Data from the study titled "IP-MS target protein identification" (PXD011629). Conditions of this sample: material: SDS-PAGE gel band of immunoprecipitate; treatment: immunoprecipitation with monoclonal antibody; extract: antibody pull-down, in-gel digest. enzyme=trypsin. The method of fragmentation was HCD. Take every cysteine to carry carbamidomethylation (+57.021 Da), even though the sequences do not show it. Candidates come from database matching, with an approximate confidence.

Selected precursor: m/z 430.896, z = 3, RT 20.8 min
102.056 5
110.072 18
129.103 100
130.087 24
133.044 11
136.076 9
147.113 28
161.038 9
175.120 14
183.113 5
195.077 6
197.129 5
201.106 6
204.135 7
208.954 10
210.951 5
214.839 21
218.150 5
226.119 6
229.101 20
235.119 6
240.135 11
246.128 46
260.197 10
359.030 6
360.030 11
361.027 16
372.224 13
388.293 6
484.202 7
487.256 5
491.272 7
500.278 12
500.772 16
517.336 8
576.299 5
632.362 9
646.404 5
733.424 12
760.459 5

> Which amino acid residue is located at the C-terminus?
K (lysine).

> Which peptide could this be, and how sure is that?
1. CIQEKDEKLK	99%

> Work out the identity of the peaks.
y(1) 147.113
y(2) 260.197
y(3) 388.293
y(4) 517.336
y(5) 632.362
y(6) 760.459
y(1)-H2O 129.103
y(1)-NH3 130.087
y(8)-H2O++ 500.278
y(8)-NH3++ 500.772
a(1) 133.044
a(2) 246.128
immonium E 102.056

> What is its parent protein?
Kinectin (KTN1, Q86UP2, Homo sapiens), residues 736 to 745.

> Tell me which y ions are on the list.
y1, y2, y3, y4, y5 and y6.

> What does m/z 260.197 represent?
The peak at m/z 260.197 is the ion y(2), which here means the last 2 residues (LK), charge 1+.

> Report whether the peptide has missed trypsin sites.
Yes, 2; the enzyme did not cut after K5 and K8.